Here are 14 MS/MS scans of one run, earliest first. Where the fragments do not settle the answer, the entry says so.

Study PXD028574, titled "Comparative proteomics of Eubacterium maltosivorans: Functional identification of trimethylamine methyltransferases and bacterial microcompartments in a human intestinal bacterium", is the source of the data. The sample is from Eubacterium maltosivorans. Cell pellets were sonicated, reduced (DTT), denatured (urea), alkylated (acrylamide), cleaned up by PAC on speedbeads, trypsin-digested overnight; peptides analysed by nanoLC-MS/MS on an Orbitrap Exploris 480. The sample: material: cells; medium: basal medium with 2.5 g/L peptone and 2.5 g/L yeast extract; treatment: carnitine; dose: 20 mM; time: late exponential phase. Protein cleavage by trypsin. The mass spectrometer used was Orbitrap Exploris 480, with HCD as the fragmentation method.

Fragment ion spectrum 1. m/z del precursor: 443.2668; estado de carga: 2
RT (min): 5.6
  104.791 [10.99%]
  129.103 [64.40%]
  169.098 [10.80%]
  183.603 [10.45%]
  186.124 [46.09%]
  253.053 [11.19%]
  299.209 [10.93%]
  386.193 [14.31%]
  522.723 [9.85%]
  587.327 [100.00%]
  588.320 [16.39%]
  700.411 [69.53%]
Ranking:
  GKIGAGINR (fairly confident, 90%)
Matched intensity: 63% | From protein: Phosphoglucomutase (CPZ25_010905, A0A4P9C8Q9) | Order not shown by the fragments: G1-K2, G4-R9
Fragment ions: y6 = 587.327; y7 = 700.411; b2 = 186.124; b3 = 299.209; b2-NH3 = 169.098

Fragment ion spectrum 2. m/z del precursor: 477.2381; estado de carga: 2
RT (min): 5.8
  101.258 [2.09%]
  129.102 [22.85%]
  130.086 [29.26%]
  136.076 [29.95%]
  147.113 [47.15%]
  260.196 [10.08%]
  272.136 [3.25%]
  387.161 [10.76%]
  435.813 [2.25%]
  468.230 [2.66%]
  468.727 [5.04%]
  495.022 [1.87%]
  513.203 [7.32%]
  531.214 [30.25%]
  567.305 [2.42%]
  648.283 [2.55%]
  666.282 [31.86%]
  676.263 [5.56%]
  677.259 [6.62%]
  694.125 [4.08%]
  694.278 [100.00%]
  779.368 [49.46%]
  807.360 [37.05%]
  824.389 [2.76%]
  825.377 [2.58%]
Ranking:
  RDDGSYIK (confident, 99%)
Matched intensity: 94% | From protein: Large ribosomal subunit protein uL14 (rplN, A0A4P9C879) | Order not shown by the fragments: R1-D2, G4-S5
Fragment ions: y1 = 147.113; y2 = 260.196; b2 = 272.136; b3 = 387.161; b5 = 531.214; b6 = 694.278; b7 = 807.360; y1-H2O = 129.102; y1-NH3 = 130.086; b5-H2O = 513.203; b6-H2O = 676.263; a6 = 666.282; a7 = 779.368; parent-H2O^2 = 468.230; parent-NH3^2 = 468.727; immonium Y = 136.076

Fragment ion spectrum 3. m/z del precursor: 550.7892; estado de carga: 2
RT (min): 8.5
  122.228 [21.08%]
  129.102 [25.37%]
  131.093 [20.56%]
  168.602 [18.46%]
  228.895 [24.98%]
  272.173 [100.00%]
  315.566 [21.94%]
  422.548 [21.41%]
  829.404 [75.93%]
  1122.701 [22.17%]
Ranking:
  RLEDVTDPR (tentative, 60%)
Fragment ions: y2 = 272.173; b7 = 829.404

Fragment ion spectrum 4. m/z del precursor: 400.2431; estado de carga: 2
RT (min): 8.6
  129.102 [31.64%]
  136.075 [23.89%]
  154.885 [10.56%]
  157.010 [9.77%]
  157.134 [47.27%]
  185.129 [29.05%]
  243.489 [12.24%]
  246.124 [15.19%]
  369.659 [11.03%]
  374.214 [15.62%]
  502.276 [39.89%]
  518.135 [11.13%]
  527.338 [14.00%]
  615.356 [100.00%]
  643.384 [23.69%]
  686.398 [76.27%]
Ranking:
  IALQQAR (confident, 99%)
Matched intensity: 65% | From protein: NADH-quinone oxidoreductase subunit NuoF (CPZ25_002045, A0A4P9C6C5) | Order not shown by the fragments: Q5-R7
Fragment ions: y3 = 374.214; y4 = 502.276; y5 = 615.356; y6 = 686.398; b2 = 185.129; a2 = 157.134

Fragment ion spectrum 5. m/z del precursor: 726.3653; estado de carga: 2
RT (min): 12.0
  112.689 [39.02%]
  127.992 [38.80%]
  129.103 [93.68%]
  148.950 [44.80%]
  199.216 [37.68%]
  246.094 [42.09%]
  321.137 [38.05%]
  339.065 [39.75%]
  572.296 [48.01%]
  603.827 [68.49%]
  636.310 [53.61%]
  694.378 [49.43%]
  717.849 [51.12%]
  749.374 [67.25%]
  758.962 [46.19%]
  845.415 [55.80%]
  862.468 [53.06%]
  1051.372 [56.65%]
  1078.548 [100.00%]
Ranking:
  MNKSELIAAM[+15.9949]AEK (fairly confident, 90%)
Matched intensity: 52% | From protein: HU family DNA-binding protein (CPZ25_009200, A0A4P9C9X5) | Order not shown by the fragments: M1-N2, S4-E5, A8-K13
Fragment ions: y6 = 636.310; y7 = 749.374; y8 = 862.468; y10 = 1078.548; y11^2 = 603.827; b2 = 246.094; y1-H2O = 129.103; parent-NH3^2 = 717.849

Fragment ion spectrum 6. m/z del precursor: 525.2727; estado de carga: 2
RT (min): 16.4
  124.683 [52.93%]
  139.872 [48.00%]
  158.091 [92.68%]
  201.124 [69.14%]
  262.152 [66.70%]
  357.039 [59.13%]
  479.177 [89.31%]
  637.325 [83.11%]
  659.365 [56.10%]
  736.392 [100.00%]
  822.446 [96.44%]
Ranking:
  NAQVIFDSR (fairly confident, 90%)
Matched intensity: 42% | From protein: HTH gntR-type domain-containing protein (CPZ25_016770, A0A4V1GMD5) | Order not shown by the fragments: N1-Q3, I5-D7, S8-R9
Fragment ions: y2 = 262.152; y5 = 637.325; y6 = 736.392; a2 = 158.091

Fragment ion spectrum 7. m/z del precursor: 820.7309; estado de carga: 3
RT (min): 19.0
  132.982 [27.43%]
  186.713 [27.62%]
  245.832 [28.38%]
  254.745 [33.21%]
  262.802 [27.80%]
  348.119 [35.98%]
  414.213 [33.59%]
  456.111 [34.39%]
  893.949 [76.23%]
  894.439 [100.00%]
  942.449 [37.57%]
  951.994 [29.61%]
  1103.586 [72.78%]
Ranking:
  MSELVNPGTDNQAPGTYKEVGPR (tentative, 60%)
Fragment ions: y10 = 1103.586; y17^2 = 893.949; b3 = 348.119; y18-NH3^2 = 942.449

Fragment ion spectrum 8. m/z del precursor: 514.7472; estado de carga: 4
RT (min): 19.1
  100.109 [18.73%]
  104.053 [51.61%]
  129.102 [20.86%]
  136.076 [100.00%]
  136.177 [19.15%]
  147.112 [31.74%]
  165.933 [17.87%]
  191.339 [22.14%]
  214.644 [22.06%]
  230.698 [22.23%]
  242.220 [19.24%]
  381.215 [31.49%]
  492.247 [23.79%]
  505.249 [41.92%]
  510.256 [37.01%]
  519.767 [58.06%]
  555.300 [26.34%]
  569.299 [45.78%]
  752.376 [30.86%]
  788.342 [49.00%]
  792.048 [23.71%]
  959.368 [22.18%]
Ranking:
  TSHEVQKVEVMDYEAYK (fairly confident, 90%)
Matched intensity: 61% | From protein: Pyruvate:ferredoxin oxidoreductase (nifJ, A0A4P9C5U9) | Order not shown by the fragments: T1-E9, D12-Y13, A15-Y16
Fragment ions: y1 = 147.112; y3 = 381.215; y4 = 510.256; y6 = 788.342; b9^2 = 519.767; b10^2 = 569.299; y1-H2O = 129.102; y4-H2O = 492.247; immonium M = 104.053; immonium Y = 136.076

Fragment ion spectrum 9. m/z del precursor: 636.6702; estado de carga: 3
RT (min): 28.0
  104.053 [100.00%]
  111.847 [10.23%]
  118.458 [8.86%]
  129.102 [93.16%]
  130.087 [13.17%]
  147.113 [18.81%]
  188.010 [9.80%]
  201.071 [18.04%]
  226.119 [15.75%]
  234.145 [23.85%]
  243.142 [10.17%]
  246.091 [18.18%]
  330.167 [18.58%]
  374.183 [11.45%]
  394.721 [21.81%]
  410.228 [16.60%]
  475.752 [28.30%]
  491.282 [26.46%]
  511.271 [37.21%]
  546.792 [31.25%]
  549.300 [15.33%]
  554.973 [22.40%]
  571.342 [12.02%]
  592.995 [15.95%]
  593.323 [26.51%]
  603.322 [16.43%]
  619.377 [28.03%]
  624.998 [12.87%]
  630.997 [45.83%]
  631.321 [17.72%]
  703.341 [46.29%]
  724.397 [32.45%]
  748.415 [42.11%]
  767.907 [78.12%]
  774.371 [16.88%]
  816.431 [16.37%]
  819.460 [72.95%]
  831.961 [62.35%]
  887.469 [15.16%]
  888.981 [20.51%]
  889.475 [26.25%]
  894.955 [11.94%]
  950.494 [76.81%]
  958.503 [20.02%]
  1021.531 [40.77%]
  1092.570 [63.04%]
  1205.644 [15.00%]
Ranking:
  MNKSELIAAMAEKSGLSK (confident, 99%)
Matched intensity: 84% | From protein: HU family DNA-binding protein (CPZ25_009200, A0A4P9C9X5) | Order not shown by the fragments: E5-L6, S14-L16
Fragment ions: y1 = 147.113; y2 = 234.145; y5 = 491.282; y6 = 619.377; y7 = 748.415; y8 = 819.460; y8^2 = 410.228; y9 = 950.494; y9^2 = 475.752; y10 = 1021.531; y10^2 = 511.271; y11 = 1092.570; y11^2 = 546.792; y12 = 1205.644; y12^2 = 603.322; y14^2 = 724.397; y15^2 = 767.907; y16^2 = 831.961; y16^3 = 554.973; y17^2 = 888.981; b2 = 246.091; b3 = 374.183; b6 = 703.341; b7 = 816.431; b8 = 887.469; b9 = 958.503; y1-H2O = 129.102; y1-NH3 = 130.087; parent-NH3^3 = 630.997; int(SEL) = 330.167; immonium M = 104.053; y17^2+i = 889.475

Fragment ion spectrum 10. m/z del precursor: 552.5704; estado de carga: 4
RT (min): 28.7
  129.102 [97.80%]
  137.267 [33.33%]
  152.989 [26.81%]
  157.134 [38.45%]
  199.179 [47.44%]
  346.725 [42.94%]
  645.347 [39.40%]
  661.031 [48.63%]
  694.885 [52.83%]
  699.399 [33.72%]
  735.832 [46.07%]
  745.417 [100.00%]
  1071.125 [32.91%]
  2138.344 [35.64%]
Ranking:
  IIKDHLVVGEMVKGTEIGIR (tentative, 60%)
Fragment ions: y7 = 745.417; y12^2 = 645.347; y13^2 = 694.885; y18^3 = 661.031; a2 = 199.179

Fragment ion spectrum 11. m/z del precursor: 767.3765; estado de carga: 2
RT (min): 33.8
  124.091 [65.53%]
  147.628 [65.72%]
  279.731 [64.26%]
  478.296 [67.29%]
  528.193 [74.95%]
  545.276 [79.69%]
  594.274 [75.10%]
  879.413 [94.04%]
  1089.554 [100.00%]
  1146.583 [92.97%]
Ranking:
  VGGSSGPLYGSFFMK (tentative, 60%)
Fragment ions: y7 = 879.413; y9 = 1089.554; y9^2 = 545.276; y10 = 1146.583

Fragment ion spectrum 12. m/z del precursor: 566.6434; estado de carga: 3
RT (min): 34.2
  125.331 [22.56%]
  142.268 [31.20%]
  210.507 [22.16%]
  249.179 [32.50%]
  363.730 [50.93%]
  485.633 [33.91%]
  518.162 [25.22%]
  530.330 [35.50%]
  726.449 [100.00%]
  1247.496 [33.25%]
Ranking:
  EVAEDIMAIPVVVGQK (tentative, 60%)
Fragment ions: y5 = 530.330; y7 = 726.449; y7^2 = 363.730

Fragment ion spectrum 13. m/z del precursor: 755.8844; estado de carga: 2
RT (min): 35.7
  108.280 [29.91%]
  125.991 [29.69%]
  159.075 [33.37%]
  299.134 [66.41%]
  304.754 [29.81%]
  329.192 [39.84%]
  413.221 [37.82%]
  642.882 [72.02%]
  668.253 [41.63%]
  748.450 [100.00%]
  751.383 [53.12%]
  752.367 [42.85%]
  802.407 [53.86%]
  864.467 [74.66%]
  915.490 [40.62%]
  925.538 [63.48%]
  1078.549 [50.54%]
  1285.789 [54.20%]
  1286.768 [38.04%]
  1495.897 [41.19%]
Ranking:
  TSMLDVIGQDYIR (fairly confident, 90%)
Matched intensity: 18% | From protein: ABC transporter permease (CPZ25_008145, A0A4P9C959) | Order not shown by the fragments: T1-L4, D5-V6, G8-R13
Fragment ions: y6 = 751.383; y7 = 864.467; y9 = 1078.549

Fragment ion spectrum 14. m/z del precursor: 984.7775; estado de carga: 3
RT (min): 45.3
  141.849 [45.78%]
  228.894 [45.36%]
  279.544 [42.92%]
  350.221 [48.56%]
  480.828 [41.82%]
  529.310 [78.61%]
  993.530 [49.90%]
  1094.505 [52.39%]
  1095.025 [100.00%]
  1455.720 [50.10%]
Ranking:
  TSMSDGWGGSMIGTEFSDIMYGIPKER (tentative, 60%)
Fragment ions: y4 = 529.310; y8 = 993.530; y12 = 1455.720; y20^2 = 1094.505